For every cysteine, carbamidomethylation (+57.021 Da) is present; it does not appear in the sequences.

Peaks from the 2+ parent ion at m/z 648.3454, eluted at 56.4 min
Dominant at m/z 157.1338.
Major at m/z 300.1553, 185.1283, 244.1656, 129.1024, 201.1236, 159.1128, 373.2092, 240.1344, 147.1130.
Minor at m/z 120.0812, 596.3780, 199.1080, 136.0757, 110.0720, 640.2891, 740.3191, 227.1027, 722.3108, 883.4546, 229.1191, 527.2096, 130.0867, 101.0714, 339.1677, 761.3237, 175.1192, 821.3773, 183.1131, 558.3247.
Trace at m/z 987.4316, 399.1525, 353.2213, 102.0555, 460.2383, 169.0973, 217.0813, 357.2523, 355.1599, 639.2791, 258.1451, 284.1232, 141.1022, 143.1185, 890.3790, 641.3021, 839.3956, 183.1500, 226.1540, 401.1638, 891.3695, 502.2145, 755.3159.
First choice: ALDIGDDPAALPK
How sure: secure, 99%
Modifications: none; Monoisotopic mass: 1294.6769 Da; Matched intensity: 48%; Cleavages seen: 7 of 12; Measured neutral mass: 1294.676 Da; Order taken from the database: A1-L2, G5-D7, P8-A10
Marked peaks: 129.1024 -> y1-H2O | 130.0867 -> y1-NH3 | 147.1130 -> y1 | 157.1338 -> a2 | 185.1283 -> b2 | 226.1540 -> y2-H2O | 240.1344 -> int(PAA) | 244.1656 -> y2 | 284.1232 -> int(DPA) | 300.1553 -> b3 | 353.2213 -> int(PAAL) | 355.1599 -> int(DPAA) | 357.2523 -> y3 | 399.1525 -> int(DDPA) | 596.3780 -> y6 | 883.4546 -> y9

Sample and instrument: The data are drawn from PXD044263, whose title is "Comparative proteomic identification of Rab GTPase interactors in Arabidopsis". The sample was obtained from Arabidopsis thaliana. Sample conditions: strain: Col-0; material: roots; treatment: naphthyl acetic acid; dose: 5 µM; time: 3 days after treatment (17 days growth); medium: 0.3x Murashige and Skoog, 1% sucrose, liquid; extract: anti-GFP co-immunoprecipitation of crosslinked microsomes. Digestion of the proteins employed trypsin. Instrument for these spectra: Q Exactive.